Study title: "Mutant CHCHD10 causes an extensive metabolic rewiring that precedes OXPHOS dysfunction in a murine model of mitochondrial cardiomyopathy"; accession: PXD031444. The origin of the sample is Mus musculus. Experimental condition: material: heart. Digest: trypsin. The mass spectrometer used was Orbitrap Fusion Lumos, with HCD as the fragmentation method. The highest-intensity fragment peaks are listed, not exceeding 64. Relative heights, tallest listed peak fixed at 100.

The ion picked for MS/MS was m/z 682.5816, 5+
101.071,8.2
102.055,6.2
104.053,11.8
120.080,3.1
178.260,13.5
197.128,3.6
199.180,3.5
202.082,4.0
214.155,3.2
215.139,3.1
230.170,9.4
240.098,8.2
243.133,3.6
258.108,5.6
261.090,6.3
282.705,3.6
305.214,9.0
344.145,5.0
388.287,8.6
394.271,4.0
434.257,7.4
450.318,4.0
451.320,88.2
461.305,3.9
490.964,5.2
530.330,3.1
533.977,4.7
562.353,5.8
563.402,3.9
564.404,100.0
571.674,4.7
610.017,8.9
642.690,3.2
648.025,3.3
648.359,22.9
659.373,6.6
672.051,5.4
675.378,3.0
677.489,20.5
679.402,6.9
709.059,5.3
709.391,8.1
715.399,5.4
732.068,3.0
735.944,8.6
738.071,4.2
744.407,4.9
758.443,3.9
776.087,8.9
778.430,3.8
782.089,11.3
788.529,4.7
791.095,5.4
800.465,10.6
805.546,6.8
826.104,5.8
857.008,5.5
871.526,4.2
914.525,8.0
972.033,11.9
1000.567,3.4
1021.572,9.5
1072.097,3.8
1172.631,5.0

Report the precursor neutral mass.
M = (m/z − 1.00728) × 5 = 3407.872 Da.

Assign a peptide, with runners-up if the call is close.
- EK[+304.2071]SEFK[+304.2071]LELDDVTSNMEQIIK[+304.2071] - 99%

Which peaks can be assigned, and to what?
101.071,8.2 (immonium Q)
102.055,6.2 (a1)
104.053,11.8 (immonium M)
120.080,3.1 (immonium F)
178.260,13.5 (?)
197.128,3.6 (?)
199.180,3.5 (?)
202.082,4.0 (internal-SN)
214.155,3.2 (?)
215.139,3.1 (internal-LE-CO)
230.170,9.4 (?)
240.098,8.2 (internal-EQ-H2O)
243.133,3.6 (internal-LE)
258.108,5.6 (internal-EQ)
261.090,6.3 (internal-ME)
282.705,3.6 (y2^2+)
305.214,9.0 (whole tag)
344.145,5.0 (internal-LDD)
388.287,8.6 (?)
394.271,4.0 (?)
434.257,7.4 (?)
450.318,4.0 (?)
451.320,88.2 (y1)
461.305,3.9 (?)
490.964,5.2 (b7^3+)
530.330,3.1 (?)
533.977,4.7 (b8^3+)
562.353,5.8 (b2)
563.402,3.9 (?)
564.404,100.0 (y2)
571.674,4.7 (b9^3+)
610.017,8.9 (b10^3+)
642.690,3.2 (?)
648.025,3.3 (?)
648.359,22.9 (b11^3+)
659.373,6.6 (?)
672.051,5.4 (?)
675.378,3.0 (y9-H2O^2+)
677.489,20.5 (y3)
679.402,6.9 (b6^2+)
709.059,5.3 (?)
709.391,8.1 (?)
715.399,5.4 (?)
732.068,3.0 (?)
735.944,8.6 (b7^2+)
738.071,4.2 (?)
744.407,4.9 (?)
758.443,3.9 (?)
776.087,8.9 (?)
778.430,3.8 (b4)
782.089,11.3 (b15^3+)
788.529,4.7 (?)
791.095,5.4 (?)
800.465,10.6 (b8^2+)
805.546,6.8 (y4)
826.104,5.8 (?)
857.008,5.5 (b9^2+)
871.526,4.2 (?)
914.525,8.0 (b10^2+)
972.033,11.9 (b11^2+)
1000.567,3.4 (?)
1021.572,9.5 (b12^2+)
1072.097,3.8 (b13^2+)
1172.631,5.0 (b15^2+)

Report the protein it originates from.
Myosin-6 (Myh6, Q02566), residues 1222 to 1242; number of other genes with the same peptide: 1.

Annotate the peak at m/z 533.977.
The ion b8^3+ accounts for m/z 533.977: the first 8 residues (EKSEFKLE), charge 3+.